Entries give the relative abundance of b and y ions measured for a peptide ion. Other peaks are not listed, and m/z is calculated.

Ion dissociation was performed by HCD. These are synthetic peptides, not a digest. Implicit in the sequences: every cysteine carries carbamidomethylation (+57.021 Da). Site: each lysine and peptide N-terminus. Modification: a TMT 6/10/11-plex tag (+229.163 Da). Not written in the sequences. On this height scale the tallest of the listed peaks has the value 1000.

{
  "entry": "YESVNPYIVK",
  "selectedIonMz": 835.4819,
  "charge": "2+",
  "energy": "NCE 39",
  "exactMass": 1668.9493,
  "mass": [376.276,393.234,475.344,522.276,588.428,609.308,708.377,751.492,822.419,848.544,919.472,962.587,1061.656,1082.536,1148.688,1195.620,1277.730,1294.688],
  "relInt": [870,380,640,510,300,660,480,90,1000,730,90,240,30,250,70,190,80,100],
  "ion": ["y1","b1","y2","b2","y3","b3","b4","y4","b5","y5","b6","y6","y7","b7","y8","b8","y9","b9"]
}

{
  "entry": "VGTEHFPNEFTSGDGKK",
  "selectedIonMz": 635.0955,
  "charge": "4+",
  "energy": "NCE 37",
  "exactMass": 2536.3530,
  "mass": [329.239,376.276,377.208,386.260,395.781,450.742,453.295,481.805,487.308,499.269,525.321,546.635,556.290,575.845,595.658,616.350,620.812,649.379,713.901,753.409,770.922,790.555,819.449,892.983,900.478,962.604,1049.635,1150.683,1297.752],
  "relInt": [40,70,760,30,430,80,30,130,90,10,270,70,30,420,20,1000,40,360,230,490,280,70,620,30,140,30,40,40,10],
  "ion": ["b1","y1","b5(2+)","b2","y3(2+)","b6(2+)","y4(2+)","y5(2+)","b3","b7(2+)","y6(2+)","y11(3+)","b8(2+)","y7(2+)","y12(3+)","b4","b9(2+)","y8(2+)","y9(2+)","b5","y10(2+)","y3","y11(2+)","y12(2+)","b6","y5","y6","y7","y8"]
}

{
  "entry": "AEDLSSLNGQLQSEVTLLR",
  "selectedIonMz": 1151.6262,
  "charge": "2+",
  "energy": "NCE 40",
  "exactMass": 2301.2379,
  "mass": [175.119,288.203,301.207,401.287,430.250,502.335,545.277,601.403,658.361,679.375,730.446,745.393,817.478,832.425,945.536,1058.620,1059.552,1116.573,1186.679,1243.700,1244.632,1357.743,1470.828,1485.775,1557.859,1644.891,1757.976,1873.003],
  "relInt": [310,50,230,50,220,80,1000,150,230,20,40,210,70,210,160,60,120,70,20,100,140,120,40,10,50,70,90,20],
  "ion": ["y1","y2","b1","y3","b2","y4","b3","y5","b4","y12(2+)","y6","b5","y7","b6","y8","y9","b8","b9","y10","y11","b10","y12","y13","b12","y14","y15","y16","y17"]
}

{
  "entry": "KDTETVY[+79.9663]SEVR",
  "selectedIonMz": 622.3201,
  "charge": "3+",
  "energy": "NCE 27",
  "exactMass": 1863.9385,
  "mass": [175.119,274.187,294.218,351.731,402.255,466.776,467.208,517.300,566.834,688.349,731.865,733.292,796.386,832.360,845.921,933.408,1163.498],
  "relInt": [280,880,70,1000,100,360,30,130,150,100,60,50,920,50,170,150,120],
  "ion": ["y1","y2","b1(2+)","b2(2+)","b3(2+)","b4(2+)","y7(2+)","b5(2+)","b6(2+)","b7(2+)","b8(2+)","y5","b9(2+)","y6","b10(2+)","y7","y9"]
}

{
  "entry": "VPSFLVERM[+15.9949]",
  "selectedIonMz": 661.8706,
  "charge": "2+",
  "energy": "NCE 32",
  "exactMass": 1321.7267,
  "mass": [166.053,322.154,329.239,497.755,513.323,550.265,579.348,660.392,663.349,773.476,810.418,872.544,897.450,994.503,1001.587],
  "relInt": [80,57,1000,23,23,11,227,125,23,216,23,159,23,898,170],
  "ion": ["y1","y2","b1","y8(2+)","b3","y4","b8(2+)","b4","y5","b5","y6","b6","y7","y8","b7"]
}

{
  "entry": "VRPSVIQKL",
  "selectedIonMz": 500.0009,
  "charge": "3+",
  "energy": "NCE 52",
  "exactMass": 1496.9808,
  "mass": [132.102,243.174,291.700,329.239,335.216,384.750,441.292,485.340,489.360,505.321,585.382,617.418,669.424,730.502,768.493,881.577,1009.636],
  "relInt": [78,196,196,1000,373,157,196,255,471,98,39,314,157,98,177,78,59],
  "ion": ["y1","b2(2+)","b3(2+)","b1","b4(2+)","b5(2+)","b6(2+)","b2","y2","b7(2+)","y8(2+)","y3","b4","y4","b5","b6","b7"]
}

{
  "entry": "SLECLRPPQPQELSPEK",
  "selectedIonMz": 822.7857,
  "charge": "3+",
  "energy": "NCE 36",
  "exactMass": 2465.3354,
  "mass": [317.202,376.276,430.286,494.776,559.329,602.371,655.858,689.403,719.360,739.906,768.414,802.487,832.444,832.935,874.499,889.477,931.530,932.993,954.514,988.545,1019.035,1046.041,1075.578,1156.641,1310.709,1478.805],
  "relInt": [190,381,95,95,190,476,143,286,143,190,48,190,95,238,48,95,95,143,143,95,95,95,95,1000,48,95],
  "ion": ["b1","y1","b2","b6(2+)","b3","y3","b9(2+)","y4","b4","y11(2+)","b11(2+)","y5","b5","b12(2+)","y13(2+)","b13(2+)","y6","b14(2+)","y14(2+)","b6","y15(2+)","b16(2+)","y16(2+)","y8","b9","y11"]
}

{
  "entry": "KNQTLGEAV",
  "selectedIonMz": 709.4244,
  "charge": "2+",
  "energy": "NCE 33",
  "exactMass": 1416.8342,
  "mass": [118.086,189.123,465.792,522.334,550.845,587.428,615.366,650.885,829.530,930.577,1043.661,1100.683,1229.725],
  "relInt": [20,50,270,310,230,30,1000,510,20,30,20,10,10],
  "ion": ["y1","y2","b4(2+)","b5(2+)","b6(2+)","b1","b7(2+)","b8(2+)","b3","b4","b5","b6","b7"]
}

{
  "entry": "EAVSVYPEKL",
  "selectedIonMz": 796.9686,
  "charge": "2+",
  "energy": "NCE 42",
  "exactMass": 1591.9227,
  "mass": [359.213,430.250,489.360,529.318,616.350,618.402,715.455,731.421,878.518,977.587,1064.619,1104.578,1163.687,1234.724],
  "relInt": [710,860,310,570,860,70,1000,20,410,30,90,20,20,30],
  "ion": ["b1","b2","y2","b3","b4","y3","y4","b9(2+)","y5","y6","y7","b8","y8","y9"]
}

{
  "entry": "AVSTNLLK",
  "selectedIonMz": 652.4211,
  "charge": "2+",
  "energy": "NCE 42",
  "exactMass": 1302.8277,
  "mass": [301.207,376.276,400.276,487.308,489.360,588.355,602.444,702.398,716.487,815.482,817.534,904.567,928.567,1003.635],
  "relInt": [1000,770,490,280,380,180,170,600,130,340,100,230,140,110],
  "ion": ["b1","y1","b2","b3","y2","b4","y3","b5","y4","b6","y5","y6","b7","y7"]
}

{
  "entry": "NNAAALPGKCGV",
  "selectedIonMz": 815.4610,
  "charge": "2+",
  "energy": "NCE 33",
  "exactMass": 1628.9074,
  "mass": [344.213,423.739,458.256,529.293,600.330,648.395,671.367,692.396,728.411,749.418,756.922,784.451,846.471,938.526,959.555,1030.592,1101.629,1172.666,1286.709],
  "relInt": [140,10,150,200,240,190,430,40,120,40,70,660,1000,10,160,110,100,50,40],
  "ion": ["b1","y6(2+)","b2","b3","b4","b9(2+)","b5","y4","b10(2+)","y5","b11(2+)","b6","y6","b8","y7","y8","y9","y10","y11"]
}

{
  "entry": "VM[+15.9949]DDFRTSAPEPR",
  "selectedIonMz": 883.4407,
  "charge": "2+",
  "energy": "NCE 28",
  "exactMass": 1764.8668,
  "mass": [175.119,272.172,530.780,588.294,591.301,706.328,1060.553,1175.580,1494.710],
  "relInt": [77,1000,115,77,115,154,115,38,77],
  "ion": ["y1","y2","y9(2+)","y10(2+)","b3","b4","y9","y10","b11"]
}